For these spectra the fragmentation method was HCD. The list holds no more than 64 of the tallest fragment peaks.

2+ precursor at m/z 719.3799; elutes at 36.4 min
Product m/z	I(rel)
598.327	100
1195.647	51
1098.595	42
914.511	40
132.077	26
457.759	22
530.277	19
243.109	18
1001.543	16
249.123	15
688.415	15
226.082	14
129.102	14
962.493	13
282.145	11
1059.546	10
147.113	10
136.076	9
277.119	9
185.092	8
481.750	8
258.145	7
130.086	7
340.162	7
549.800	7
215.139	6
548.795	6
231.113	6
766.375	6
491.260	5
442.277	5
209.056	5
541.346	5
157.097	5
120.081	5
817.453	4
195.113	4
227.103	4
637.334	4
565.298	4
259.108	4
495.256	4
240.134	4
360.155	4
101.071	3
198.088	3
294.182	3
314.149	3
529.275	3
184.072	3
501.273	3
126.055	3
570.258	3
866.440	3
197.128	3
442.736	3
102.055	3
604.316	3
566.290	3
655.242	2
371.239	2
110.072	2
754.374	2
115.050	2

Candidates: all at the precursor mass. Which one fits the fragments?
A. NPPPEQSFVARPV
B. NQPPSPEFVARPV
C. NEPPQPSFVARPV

B, i.e. NQPPSPEFVARPV. Number of matched b and y ions: 6 for A, 16 for B and 5 for C.

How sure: secure, 99%
Marked peaks:
| m/z | ion |
|---|---|
| 101.071 | Imm-Q |
| 102.055 | Imm-E |
| 120.081 | Imm-F |
| 157.097 | internal PS-CO |
| 185.092 | internal PS |
| 195.113 | internal PP |
| 197.128 | y2-H2O |
| 215.139 | y2 |
| 226.082 | b2-NH3 |
| 227.103 | internal PE |
| 243.109 | b2 |
| 249.123 | internal EF-CO |
| 259.108 | internal EF-H2O |
| 277.119 | internal EF |
| 282.145 | internal PPS |
| 340.162 | b3 |
| 371.239 | y3 |
| 442.277 | y4 |
| 457.759 | y8^2 |
| 501.273 | y9^2 |
| 541.346 | y5 |
| 549.800 | y10^2 |
| 598.327 | y11^2 |
| 688.415 | y6 |
| 817.453 | y7 |
| 914.511 | y8 |
| 1001.543 | y9 |
| 1098.595 | y10 |
| 1195.647 | y11 |